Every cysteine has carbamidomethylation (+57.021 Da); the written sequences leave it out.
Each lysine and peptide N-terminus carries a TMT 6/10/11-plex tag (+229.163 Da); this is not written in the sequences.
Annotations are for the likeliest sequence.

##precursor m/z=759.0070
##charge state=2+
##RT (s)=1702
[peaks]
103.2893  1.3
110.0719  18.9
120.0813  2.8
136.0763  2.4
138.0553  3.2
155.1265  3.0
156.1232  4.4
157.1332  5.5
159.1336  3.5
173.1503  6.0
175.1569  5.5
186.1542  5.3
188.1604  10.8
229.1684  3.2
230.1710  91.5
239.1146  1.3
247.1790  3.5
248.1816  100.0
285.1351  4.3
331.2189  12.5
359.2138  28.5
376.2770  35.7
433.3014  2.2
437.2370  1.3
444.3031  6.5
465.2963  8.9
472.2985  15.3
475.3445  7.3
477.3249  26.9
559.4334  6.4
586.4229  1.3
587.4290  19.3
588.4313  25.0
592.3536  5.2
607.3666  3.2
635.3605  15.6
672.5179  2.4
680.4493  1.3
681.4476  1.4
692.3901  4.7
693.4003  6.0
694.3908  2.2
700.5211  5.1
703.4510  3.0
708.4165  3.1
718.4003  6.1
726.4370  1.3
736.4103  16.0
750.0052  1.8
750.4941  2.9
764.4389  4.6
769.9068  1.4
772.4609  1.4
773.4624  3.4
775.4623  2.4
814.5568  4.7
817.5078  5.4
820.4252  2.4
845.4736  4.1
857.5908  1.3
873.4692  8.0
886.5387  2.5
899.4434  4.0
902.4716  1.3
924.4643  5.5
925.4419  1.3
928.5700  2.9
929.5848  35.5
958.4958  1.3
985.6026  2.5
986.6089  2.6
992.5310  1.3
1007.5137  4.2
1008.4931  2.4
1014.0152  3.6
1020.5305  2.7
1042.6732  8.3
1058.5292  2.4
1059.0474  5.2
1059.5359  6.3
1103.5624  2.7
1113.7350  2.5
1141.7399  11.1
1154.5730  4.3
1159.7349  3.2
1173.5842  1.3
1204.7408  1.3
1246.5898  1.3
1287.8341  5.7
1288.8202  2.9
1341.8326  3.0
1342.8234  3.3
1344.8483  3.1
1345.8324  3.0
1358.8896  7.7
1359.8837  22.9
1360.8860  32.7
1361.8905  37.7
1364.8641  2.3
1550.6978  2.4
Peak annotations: 376.2770 (y1 +K), 475.3445 (y2 +V), 588.4313 (y3 +L), 703.4510 (y4 +D), 817.5078 (y5 +N), 587.4290 (b1 +K), 700.5211 (b2 +L), 814.5568 (b3 +N), 929.5848 (b4 +D), 465.2963 (b4(2+)), 1042.6732 (b5 +L), 1141.7399 (b6 +V), 559.4334 (a1), 672.5179 (a2), 750.0052 (p-H2O(2+)), 750.4941 (p-NH3(2+)), 230.1710 (cleaved tag)
Best hit: KLNDLVK
How sure: 0.98
Runners-up: none close
Modified residues: only the fixed ones
Chemical formula: C61[13C]12H128N13[15N]3O17
Calculated monoisotopic mass: 1515.9957 Da
Backbone bonds with an ion: 6 of 6

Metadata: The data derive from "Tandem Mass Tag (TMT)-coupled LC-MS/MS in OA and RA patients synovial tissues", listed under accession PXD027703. The sample was prepared from Homo sapiens. For digestion, trypsin was used. Run on Q Exactive, fragmented with HCD.